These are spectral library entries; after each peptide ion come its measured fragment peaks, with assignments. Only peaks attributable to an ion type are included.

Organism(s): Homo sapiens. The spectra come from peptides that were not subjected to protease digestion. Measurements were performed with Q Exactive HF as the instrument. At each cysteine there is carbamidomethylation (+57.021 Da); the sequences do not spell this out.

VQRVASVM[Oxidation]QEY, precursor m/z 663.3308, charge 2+
101.072 9 Q immonium
102.056 4 E immonium
136.076 19 Y immonium
182.082 26 y(1)
228.135 5 b(2)
230.114 4 internal QE-CO
240.099 7 internal QE-H2O
247.109 8 internal VM[Oxidation]
258.109 13 internal QE
276.102 17 internal M[Oxidation]Q
293.113 21 y(2)-H2O
370.725 4 b(7)++
384.235 13 b(3)
405.145 21 internal M[Oxidation]QE
421.172 12 y(3)-H2O
462.200 4 internal SVM[Oxidation]Q
483.304 10 b(4)
526.348 7 a(5)
554.341 39 b(5)
586.218 9 y(4)
641.372 15 b(6)
712.447 24 a(7)
740.442 84 b(7)
823.482 16 b(8)-CH4SO
887.478 100 b(8)
951.535 25 b(9)-CH4SO
987.536 9 a(9)
1015.532 41 b(9)
1080.582 17 b(10)-CH4SO
1144.574 24 b(10)
Confidence: very strong

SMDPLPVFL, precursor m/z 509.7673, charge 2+
72.081 8 V immonium
86.097 80 L/I immonium
120.081 100 F immonium
132.102 33 y(1)
169.134 16 internal PV-CO
183.149 9 internal PL-CO
191.085 13 a(2)
197.129 15 internal PV
211.144 8 internal PL
219.080 5 b(2)
279.171 40 y(2)
308.198 4 internal PLP
326.170 6 internal DPL
334.107 7 b(3)
344.196 6 internal PVF
407.266 8 internal PLPV
431.159 18 b(4)
475.291 12 y(4)
544.245 10 b(5)
641.296 11 b(6)
Confidence: very strong

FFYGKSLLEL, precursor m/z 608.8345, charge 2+
84.045 4 E-H2O immonium
84.082 9 K-NH3 immonium
86.097 31 L/I immonium
120.081 100 F immonium
132.102 17 y(1)
136.076 11 Y immonium
173.129 2 internal SL-CO
186.124 4 internal GK
201.124 4 internal SL
243.134 34 y(2)-H2O
261.145 2 y(2)
267.150 83 a(2)
295.144 24 b(2)
314.208 3 internal SLL
349.188 5 internal YGK
436.220 3 internal YGKS
442.301 3 internal KSLL
702.440 1 y(6)
759.462 12 y(7)
825.429 2 b(7)-H2O
843.439 6 b(7)
904.515 6 y(8)-H2O
905.507 2 y(8)-NH3
922.526 46 y(8)
938.502 5 b(8)-H2O
956.521 7 b(8)
1069.597 3 y(9)
Confidence: very strong

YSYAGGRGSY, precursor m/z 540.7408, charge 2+
136.076 100 Y immonium
182.082 7 y(1)
207.113 4 internal YA-CO
223.108 33 a(2)
233.093 3 b(2)-H2O
235.108 4 internal YA
251.103 15 b(2)
342.188 1 internal AGGR
396.156 10 b(3)-H2O
414.167 3 b(3)
415.695 1 y(8)++
596.279 65 y(6)
649.308 3 y(7)-H2O
667.316 69 y(7)
830.380 57 y(8)
899.401 2 b(9)
917.412 29 y(9)
Confidence: very strong